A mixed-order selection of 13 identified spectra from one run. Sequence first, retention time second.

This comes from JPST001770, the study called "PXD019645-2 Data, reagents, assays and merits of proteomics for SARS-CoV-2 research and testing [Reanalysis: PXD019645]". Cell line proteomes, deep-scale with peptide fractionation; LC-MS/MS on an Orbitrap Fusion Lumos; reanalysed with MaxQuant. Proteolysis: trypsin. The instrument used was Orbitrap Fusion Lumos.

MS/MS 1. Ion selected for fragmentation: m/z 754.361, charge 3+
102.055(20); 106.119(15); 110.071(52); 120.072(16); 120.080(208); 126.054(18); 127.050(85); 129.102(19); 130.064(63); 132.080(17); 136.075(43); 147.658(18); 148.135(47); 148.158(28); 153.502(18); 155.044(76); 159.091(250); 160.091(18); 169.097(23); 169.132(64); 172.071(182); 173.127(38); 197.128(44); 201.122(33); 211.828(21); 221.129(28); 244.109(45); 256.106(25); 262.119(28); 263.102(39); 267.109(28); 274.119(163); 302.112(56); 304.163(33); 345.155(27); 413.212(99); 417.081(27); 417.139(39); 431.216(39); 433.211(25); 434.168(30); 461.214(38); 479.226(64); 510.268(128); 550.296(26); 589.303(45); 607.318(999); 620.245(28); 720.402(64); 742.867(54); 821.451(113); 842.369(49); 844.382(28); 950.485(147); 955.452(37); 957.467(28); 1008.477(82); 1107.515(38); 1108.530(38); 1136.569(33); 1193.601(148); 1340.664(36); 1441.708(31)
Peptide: GNFDWSLTFGWETLPPHEK
P(correct): 0.99
Alternative assignments: none
Ions assigned:
ion	m/z
y5	607.318
immonium W	159.091
immonium F	120.080
b2	172.071
int. WS	274.119
y10	1193.601
y8	950.485
y4	510.268
y7	821.451
y3	413.212
b2-NH3	155.044
y6	720.402
b3-NH3	302.112
immonium H	110.071
int. GW	244.109
y5-H2O	589.303
b4-NH3	417.139
int. FD	263.102
int. PPHE	461.214
int. SL-CO	173.127
y11	1340.664
y5++	304.163
int. SL	201.122
y9	1136.569
y12	1441.708
b4	434.168
int. NF	262.119
int. HE	267.109
b5	620.245
int. WS-H2O	256.106
immonium E	102.055
y1-H2O	129.102
Retention time: 15.5 min

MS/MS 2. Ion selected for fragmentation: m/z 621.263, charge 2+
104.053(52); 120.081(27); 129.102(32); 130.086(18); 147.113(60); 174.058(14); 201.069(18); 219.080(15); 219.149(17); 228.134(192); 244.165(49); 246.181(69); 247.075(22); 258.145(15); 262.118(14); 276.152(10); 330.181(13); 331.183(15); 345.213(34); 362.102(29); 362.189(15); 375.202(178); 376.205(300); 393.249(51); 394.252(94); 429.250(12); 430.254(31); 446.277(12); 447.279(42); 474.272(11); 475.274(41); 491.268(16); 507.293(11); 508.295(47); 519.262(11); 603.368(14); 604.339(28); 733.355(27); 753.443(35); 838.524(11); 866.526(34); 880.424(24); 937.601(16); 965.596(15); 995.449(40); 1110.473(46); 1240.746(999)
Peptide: MDDFEC(cam)VTPK
P(correct): 0.99
Alternative assignments: none
Ions assigned:
ion	m/z
y1	147.113
immonium M	104.053
y2	244.165
y9	1110.473
y8	995.449
y3	345.213
y1-H2O	129.102
b3	362.102
y6	733.355
immonium F	120.081
y7	880.424
b2	247.075
y1-NH3	130.086
a2	219.080
Retention time: 8.8 min

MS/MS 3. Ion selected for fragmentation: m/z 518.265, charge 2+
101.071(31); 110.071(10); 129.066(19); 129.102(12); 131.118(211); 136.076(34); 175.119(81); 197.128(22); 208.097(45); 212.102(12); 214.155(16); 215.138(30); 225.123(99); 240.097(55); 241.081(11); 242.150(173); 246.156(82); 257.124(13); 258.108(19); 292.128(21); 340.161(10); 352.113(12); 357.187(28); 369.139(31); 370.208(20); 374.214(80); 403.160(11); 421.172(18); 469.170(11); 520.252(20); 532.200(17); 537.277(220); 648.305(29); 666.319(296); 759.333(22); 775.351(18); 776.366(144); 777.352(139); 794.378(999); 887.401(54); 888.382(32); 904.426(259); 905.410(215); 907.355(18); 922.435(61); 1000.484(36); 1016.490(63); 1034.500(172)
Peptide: LQQEYQAR
P(correct): 0.99
Alternative assignments: none
Ions assigned:
ion	m/z
y6	794.378
y5	666.319
y7-H2O	904.426
y4	537.277
y7-NH3	905.410
b2	242.150
y6-H2O	776.366
y6-NH3	777.352
b2-NH3	225.123
y2	246.156
y1	175.119
y3	374.214
y7	922.435
int. QE-H2O	240.097
immonium Y	136.076
immonium Q	101.071
y5-H2O	648.305
y3-NH3	357.187
int. YQ	292.128
y4-NH3	520.252
b3	370.208
int. QE	258.108
int. QEY	421.172
a2	214.155
int. QQ	257.124
int. QEY-H2O	403.160
Retention time: 3.7 min

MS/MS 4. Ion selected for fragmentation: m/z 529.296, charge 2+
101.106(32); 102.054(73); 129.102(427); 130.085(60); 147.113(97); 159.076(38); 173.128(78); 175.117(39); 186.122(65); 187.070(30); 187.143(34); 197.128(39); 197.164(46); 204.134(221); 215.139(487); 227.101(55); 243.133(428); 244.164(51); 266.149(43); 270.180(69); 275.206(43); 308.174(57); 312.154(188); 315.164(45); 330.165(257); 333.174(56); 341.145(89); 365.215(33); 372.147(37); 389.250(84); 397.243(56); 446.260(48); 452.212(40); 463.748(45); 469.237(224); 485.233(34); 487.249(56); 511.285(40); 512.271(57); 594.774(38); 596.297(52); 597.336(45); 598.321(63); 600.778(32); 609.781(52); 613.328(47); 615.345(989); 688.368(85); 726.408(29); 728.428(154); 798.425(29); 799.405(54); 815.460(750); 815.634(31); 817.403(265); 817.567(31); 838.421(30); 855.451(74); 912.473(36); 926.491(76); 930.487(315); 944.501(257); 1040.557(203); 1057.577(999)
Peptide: LESLPENKK
P(correct): 0.99
Alternative assignments: none
Ions assigned:
ion	m/z
y5	615.345
y7	815.460
a2	215.139
b2	243.133
y1-H2O	129.102
b3	330.165
y8	944.501
int. PENK	469.237
b3-H2O	312.154
y6	728.428
y1	147.113
int. PEN	341.145
y3	389.250
y8-H2O	926.491
immonium E	102.054
y5-NH3	598.321
y1-NH3	130.085
y5++	308.174
int. PE	227.101
y5-H2O	597.336
y8-H2O++	463.748
y2	275.206
immonium K	101.106
Retention time: 3.8 min

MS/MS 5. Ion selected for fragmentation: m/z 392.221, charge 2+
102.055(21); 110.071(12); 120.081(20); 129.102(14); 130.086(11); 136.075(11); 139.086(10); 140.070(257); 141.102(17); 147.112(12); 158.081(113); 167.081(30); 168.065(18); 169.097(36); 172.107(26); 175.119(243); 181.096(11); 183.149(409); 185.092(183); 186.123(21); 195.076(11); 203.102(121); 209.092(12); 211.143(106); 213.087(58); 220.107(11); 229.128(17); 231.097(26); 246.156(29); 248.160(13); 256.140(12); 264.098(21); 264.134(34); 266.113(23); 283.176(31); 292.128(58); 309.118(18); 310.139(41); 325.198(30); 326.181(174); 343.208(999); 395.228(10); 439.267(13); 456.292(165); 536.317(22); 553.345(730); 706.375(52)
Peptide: ETPLPAR
P(correct): 0.99
Alternative assignments: none
Ions assigned:
ion	m/z
y3	343.208
y5	553.345
int. PL-CO	183.149
y1	175.119
y3-NH3	326.181
y4	456.292
a2	203.102
int. PL	211.143
b2-H2O	213.087
b3-H2O	310.139
int. PA	169.097
y3-H2O	325.198
y2	246.156
b2	231.097
y5-NH3	536.317
a1	102.055
y2-NH3	229.128
int. PA-CO	141.102
y4-NH3	439.267
Retention time: 5.2 min

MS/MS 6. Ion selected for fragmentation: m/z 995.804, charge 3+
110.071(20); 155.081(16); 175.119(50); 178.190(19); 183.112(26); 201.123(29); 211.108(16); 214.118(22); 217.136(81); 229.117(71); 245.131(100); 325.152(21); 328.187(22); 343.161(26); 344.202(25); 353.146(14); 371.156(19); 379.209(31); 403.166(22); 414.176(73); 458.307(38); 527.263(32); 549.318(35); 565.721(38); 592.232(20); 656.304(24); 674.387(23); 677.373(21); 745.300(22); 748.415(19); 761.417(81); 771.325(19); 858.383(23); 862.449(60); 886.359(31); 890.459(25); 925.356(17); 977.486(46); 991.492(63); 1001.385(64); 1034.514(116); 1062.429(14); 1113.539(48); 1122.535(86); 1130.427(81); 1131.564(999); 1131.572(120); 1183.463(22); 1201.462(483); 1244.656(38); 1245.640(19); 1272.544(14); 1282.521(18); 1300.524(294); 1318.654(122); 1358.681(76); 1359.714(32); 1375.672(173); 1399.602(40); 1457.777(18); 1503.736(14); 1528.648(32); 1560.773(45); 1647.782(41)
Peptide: FEHIEDDDEAVVEVNIPGSESSEAIVR
P(correct): 0.99
Alternative assignments: none
Ions assigned:
ion	m/z
y11	1131.564
b10	1201.462
b11	1300.524
y10	1034.514
b9	1130.427
y7	761.417
y13	1358.681
b3	414.176
int. VE	229.117
b8	1001.385
y1	175.119
y11-H2O	1113.539
y9	977.486
b12	1399.602
y12	1244.656
y4	458.307
b9++	565.721
b4	527.263
b13	1528.648
b7	886.359
int. VE-CO	201.123
int. EVN	343.161
y8	890.459
b5	656.304
y6	674.387
int. VN	214.118
b10-H2O	1183.463
int. VVE	328.187
int. EVN-H2O	325.152
b10-H2O++	592.232
immonium H	110.071
int. PGSE	371.156
b6	771.325
b11-H2O	1282.521
y14	1457.777
int. PG	155.081
int. VE-H2O	211.108
a11	1272.544
Retention time: 12.8 min

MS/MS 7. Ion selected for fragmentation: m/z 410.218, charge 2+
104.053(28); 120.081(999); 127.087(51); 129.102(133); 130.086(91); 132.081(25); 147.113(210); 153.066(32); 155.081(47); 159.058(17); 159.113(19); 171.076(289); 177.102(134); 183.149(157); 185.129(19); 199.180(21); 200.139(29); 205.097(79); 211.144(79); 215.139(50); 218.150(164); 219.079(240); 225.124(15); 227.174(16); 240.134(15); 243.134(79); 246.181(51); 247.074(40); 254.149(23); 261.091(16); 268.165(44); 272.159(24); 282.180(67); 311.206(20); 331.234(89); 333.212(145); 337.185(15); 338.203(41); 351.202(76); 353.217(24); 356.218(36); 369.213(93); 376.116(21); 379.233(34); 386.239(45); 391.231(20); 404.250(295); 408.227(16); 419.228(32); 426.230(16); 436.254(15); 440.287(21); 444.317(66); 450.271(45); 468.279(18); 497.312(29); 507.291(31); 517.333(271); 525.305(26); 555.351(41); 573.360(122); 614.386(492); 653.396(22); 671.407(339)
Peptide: DMEIIAK
P(correct): 0.99
Alternative assignments: none
Ions assigned:
ion	m/z
a2	219.079
y1	147.113
y2	218.150
y1-H2O	129.102
y5	573.360
y1-NH3	130.086
y3	331.234
y4	444.317
y5-H2O	555.351
b2	247.074
y2-H2O	200.139
immonium M	104.053
b3	376.116
Retention time: 8.6 min

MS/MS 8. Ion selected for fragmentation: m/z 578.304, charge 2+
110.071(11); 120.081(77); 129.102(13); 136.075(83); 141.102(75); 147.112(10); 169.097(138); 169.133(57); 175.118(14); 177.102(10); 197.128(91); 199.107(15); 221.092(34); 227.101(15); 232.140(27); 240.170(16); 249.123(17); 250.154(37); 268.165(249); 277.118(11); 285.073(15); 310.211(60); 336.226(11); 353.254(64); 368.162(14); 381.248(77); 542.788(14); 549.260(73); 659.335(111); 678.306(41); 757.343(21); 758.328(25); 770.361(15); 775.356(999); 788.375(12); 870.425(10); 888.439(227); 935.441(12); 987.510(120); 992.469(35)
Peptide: APVLPESTEGR
P(correct): 0.99
Alternative assignments: none
Ions assigned:
ion	m/z
y7	775.356
b3	268.165
y8	888.439
b2	169.097
y9	987.510
int. PV	197.128
b4	381.248
a2	141.102
y5	549.260
a4	353.254
int. PVL	310.211
int. PV-CO	169.133
y6	678.306
b3-H2O	250.154
y2	232.140
y7-NH3	758.328
y7-H2O	757.343
a3	240.170
int. PE-CO	199.107
int. PE	227.101
y10++	542.788
y1	175.118
y8-H2O	870.425
Retention time: 6.8 min

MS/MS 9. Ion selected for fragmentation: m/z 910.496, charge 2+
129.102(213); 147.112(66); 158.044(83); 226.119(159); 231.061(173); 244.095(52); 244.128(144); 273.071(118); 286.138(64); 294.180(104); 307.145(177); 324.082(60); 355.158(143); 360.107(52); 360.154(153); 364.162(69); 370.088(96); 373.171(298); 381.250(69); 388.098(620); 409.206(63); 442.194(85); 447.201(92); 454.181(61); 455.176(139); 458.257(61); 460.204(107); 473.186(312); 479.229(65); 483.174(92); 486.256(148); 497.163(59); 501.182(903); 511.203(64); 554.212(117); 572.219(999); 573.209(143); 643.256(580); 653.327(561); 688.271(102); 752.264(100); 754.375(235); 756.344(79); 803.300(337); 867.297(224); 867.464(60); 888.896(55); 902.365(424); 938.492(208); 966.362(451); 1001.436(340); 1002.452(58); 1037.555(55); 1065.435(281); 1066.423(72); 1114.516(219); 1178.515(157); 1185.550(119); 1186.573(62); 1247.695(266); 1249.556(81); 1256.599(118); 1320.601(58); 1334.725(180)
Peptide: DKEISPLVAITPFDFK
P(correct): 0.99
Alternative assignments: none
Ions assigned:
ion	m/z
y5	653.327
b3	373.171
y11	1247.695
y6	754.375
y1-H2O	129.102
y8	938.492
y12	1334.725
b2-H2O	226.119
int. PFD	360.154
b4	486.256
b2	244.128
b3-H2O	355.158
y2	294.180
int. PLVA	381.250
y1	147.112
y3	409.206
a4	458.257
y7	867.464
y9	1037.555
Retention time: 15.8 min

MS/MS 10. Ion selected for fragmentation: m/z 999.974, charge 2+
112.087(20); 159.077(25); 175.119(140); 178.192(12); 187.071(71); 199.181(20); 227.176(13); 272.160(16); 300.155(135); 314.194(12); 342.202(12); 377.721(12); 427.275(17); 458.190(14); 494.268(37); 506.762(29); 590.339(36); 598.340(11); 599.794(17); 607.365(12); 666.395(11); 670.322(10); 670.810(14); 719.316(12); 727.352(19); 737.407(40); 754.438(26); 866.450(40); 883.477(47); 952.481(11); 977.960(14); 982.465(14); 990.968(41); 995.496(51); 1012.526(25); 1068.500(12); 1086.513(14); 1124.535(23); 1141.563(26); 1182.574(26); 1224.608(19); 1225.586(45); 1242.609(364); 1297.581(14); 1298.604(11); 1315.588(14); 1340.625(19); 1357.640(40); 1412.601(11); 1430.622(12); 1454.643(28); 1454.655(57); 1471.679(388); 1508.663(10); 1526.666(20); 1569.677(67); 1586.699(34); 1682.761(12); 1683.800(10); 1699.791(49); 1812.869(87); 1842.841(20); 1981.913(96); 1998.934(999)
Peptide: GEIIDNDTEEEFYLRR
P(correct): 0.99
Alternative assignments: none
Ions assigned:
ion	m/z
precursor	1998.934
y11	1471.679
y9	1242.609
y1	175.119
b3	300.155
y14	1812.869
b2	187.071
y12-NH3	1569.677
y11-NH3	1454.655
y7-NH3	995.496
y13	1699.791
y6	883.477
y9-NH3	1225.586
precursor-H2O++	990.968
y5-NH3	737.407
y10	1357.640
y6-NH3	866.450
y4-NH3	590.339
y12	1586.699
y8	1141.563
y5	754.438
y7	1012.526
a2	159.077
y8-NH3	1124.535
immonium R-NH3	112.087
int. II-CO	199.181
y9-H2O	1224.608
y3-NH3	427.275
a3	272.160
y10-NH3++	670.810
int. IDND	458.190
int. II	227.176
y2-NH3	314.194
y13-NH3	1682.761
int. IID	342.202
y4	607.365
y10-H2O++	670.322
Retention time: 10.6 min

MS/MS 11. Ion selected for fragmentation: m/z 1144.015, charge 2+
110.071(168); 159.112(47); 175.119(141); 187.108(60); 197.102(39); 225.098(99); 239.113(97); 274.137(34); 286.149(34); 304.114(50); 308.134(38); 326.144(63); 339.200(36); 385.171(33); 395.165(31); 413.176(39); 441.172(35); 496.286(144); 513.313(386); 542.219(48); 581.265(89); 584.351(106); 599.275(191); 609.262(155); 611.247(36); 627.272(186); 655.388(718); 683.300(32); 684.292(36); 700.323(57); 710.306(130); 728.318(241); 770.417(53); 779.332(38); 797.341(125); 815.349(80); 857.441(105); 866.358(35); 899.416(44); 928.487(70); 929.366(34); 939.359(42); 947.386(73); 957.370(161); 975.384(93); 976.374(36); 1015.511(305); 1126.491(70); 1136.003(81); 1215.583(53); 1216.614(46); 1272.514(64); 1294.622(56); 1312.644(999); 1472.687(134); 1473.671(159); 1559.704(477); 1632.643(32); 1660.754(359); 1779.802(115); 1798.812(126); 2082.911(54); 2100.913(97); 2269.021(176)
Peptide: SVSESHTSC(cam)PAESASDAAPLQR
P(correct): 0.99
Alternative assignments: none
Ions assigned:
ion	m/z
y13	1312.644
y6	655.388
y15	1559.704
y4	513.313
y16	1660.754
y10	1015.511
b7	728.318
a6	599.275
b6	627.272
immonium H	110.071
b9-H2O	957.370
b6-H2O	609.262
y4-NH3	496.286
y1	175.119
y14	1472.687
b7-H2O	710.306
b8-H2O	797.341
y17-H2O	1779.802
y5	584.351
y8	857.441
int. SH	225.098
y20	2100.913
int. HT	239.113
b9	975.384
b8	815.349
a9	947.386
y9	928.487
b12	1272.514
int. SHT	326.144
b2	187.108
a7	700.323
y13-H2O	1294.622
y20-H2O	2082.911
y12	1215.583
y7	770.417
int. SES	304.114
a2	159.112
y17++	899.416
int. SHTS	413.176
int. SH-CO	197.102
int. SHT-H2O	308.134
int. PLQ	339.200
int. SESH	441.172
b3	274.137
y2-NH3	286.149
b4-H2O	385.171
b16	1632.643
Retention time: 6.1 min

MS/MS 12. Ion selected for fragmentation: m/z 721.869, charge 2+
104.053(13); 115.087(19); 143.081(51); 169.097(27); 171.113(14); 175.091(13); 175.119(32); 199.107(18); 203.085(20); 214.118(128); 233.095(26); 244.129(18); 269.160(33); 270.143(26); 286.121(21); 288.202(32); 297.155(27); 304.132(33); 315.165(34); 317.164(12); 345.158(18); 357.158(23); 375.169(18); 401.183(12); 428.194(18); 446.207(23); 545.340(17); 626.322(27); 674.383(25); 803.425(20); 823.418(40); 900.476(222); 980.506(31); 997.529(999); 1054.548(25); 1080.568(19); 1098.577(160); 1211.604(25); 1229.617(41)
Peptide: AAAMTPPEEELKR
P(correct): 0.99
Alternative assignments: none
Ions assigned:
ion	m/z
y8	997.529
y7	900.476
y9	1098.577
b3	214.118
b2	143.081
y10	1229.617
int. AMT	304.132
y1	175.119
y8-NH3	980.506
int. MT	233.095
y5	674.383
y10-H2O	1211.604
b5	446.207
int. AMT-H2O	286.121
y6	803.425
int. AM	203.085
a2	115.087
y9-H2O	1080.568
b4	345.158
int. AAMT	375.169
int. TP	199.107
b5-H2O	428.194
y4	545.340
int. TP-CO	171.113
immonium M	104.053
int. AM-CO	175.091
int. AMTP	401.183
a4	317.164
Retention time: 6.5 min

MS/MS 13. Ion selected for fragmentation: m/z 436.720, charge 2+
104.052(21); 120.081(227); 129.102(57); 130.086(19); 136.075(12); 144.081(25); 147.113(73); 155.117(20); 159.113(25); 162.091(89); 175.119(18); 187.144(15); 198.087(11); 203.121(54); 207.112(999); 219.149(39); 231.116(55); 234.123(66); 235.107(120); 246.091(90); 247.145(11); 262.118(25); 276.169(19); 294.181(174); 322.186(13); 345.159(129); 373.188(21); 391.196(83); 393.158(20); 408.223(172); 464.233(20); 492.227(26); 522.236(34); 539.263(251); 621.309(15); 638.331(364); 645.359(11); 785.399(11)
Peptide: SFVMNFK
P(correct): 0.99
Alternative assignments: none
Ions assigned:
ion	m/z
a2	207.112
y5	638.331
y4	539.263
immonium F	120.081
y2	294.181
y3	408.223
int. VMN	345.159
b2	235.107
int. MN	246.091
y3-NH3	391.196
y1	147.113
int. NF-CO	234.123
y1-H2O	129.102
int. VM	231.116
int. VM-CO	203.121
int. FV-CO	219.149
y4-NH3	522.236
int. FVMN	492.227
int. NF	262.118
immonium M	104.052
int. MNF	393.158
y1-NH3	130.086
y2-H2O	276.169
y5-NH3	621.309
int. FV	247.145
y6	785.399
Retention time: 10.3 min